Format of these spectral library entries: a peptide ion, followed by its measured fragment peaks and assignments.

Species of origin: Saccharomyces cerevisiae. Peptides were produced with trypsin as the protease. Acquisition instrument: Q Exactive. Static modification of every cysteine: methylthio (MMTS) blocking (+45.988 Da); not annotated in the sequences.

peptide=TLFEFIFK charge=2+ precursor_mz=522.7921
m/z=74.06 ab=5 label=a1+
m/z=84.04 ab=2 label=imm(E-H2O)
m/z=84.08 ab=2 label=imm(K-NH3)
m/z=86.10 ab=17 label=imm(L/I)
m/z=89.06 ab=8
m/z=97.06 ab=5
m/z=99.04 ab=3
m/z=101.06 ab=2
m/z=101.07 ab=9
m/z=108.04 ab=1
m/z=108.04 ab=24
m/z=109.06 ab=1
m/z=113.06 ab=2
m/z=115.08 ab=1
m/z=120.08 ab=15 label=imm(F)
m/z=123.08 ab=2
m/z=129.10 ab=5 label=y1-H2O+
m/z=130.09 ab=2 label=y1-NH3+
m/z=133.09 ab=5
m/z=142.12 ab=2
m/z=143.12 ab=5
m/z=147.11 ab=5 label=y1+
m/z=169.09 ab=2
m/z=169.13 ab=1
m/z=187.14 ab=100 label=a2+
m/z=215.13 ab=6
m/z=215.14 ab=10 label=b2+
m/z=233.16 ab=6 label=int(LF-CO)
m/z=241.14 ab=1
m/z=249.12 ab=3 label=int(FE-CO)
m/z=259.15 ab=8
m/z=261.16 ab=3 label=int(LF)
m/z=276.17 ab=1 label=y2-H2O+
m/z=277.12 ab=19 label=int(FE)
m/z=294.18 ab=17 label=y2+
m/z=303.18 ab=6
m/z=390.20 ab=3 label=int(LFE)
m/z=407.26 ab=5 label=y3+
m/z=412.04 ab=3
m/z=424.19 ab=21 label=int(FEF)
m/z=505.10 ab=5
m/z=509.27 ab=4
m/z=537.27 ab=5 label=int(LFEF)
m/z=554.33 ab=8 label=y4+
m/z=683.37 ab=6 label=y5+
m/z=684.37 ab=1
m/z=830.44 ab=27 label=y6+
Estimated confidence: high, 99%

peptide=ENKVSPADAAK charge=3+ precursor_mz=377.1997
m/z=84.04 ab=14 label=imm(E-H2O)
m/z=84.08 ab=72 label=imm(K-NH3)
m/z=86.10 ab=40
m/z=87.06 ab=13 label=imm(N)
m/z=110.07 ab=12
m/z=120.08 ab=10
m/z=129.10 ab=100 label=y1-H2O+
m/z=130.09 ab=43 label=y1-NH3+
m/z=136.08 ab=30
m/z=141.10 ab=8 label=int(PA-CO)
m/z=147.11 ab=54 label=y1+
m/z=158.96 ab=8
m/z=169.10 ab=9 label=int(PA)
m/z=175.12 ab=45
m/z=187.07 ab=10 label=int(AD)
m/z=209.13 ab=11
m/z=218.15 ab=14 label=y2+
m/z=235.12 ab=9
m/z=235.14 ab=10
m/z=236.15 ab=11
m/z=254.15 ab=14
m/z=268.12 ab=8
m/z=284.12 ab=10 label=int(PAD)
m/z=286.65 ab=13 label=y6++
m/z=289.19 ab=30 label=y3+
m/z=324.02 ab=13
m/z=337.15 ab=9
m/z=346.65 ab=30
m/z=355.16 ab=14 label=b3-NH3+
m/z=359.19 ab=10
m/z=386.21 ab=14
m/z=404.21 ab=42 label=y4+
m/z=435.24 ab=14 label=y9-NH3++
m/z=441.21 ab=9
m/z=453.24 ab=33 label=b4-H2O+
m/z=475.25 ab=35 label=y5+
m/z=490.27 ab=10
m/z=522.26 ab=13
m/z=540.27 ab=51 label=b5-H2O+
m/z=572.30 ab=39 label=y6+
Estimated confidence: high, 99%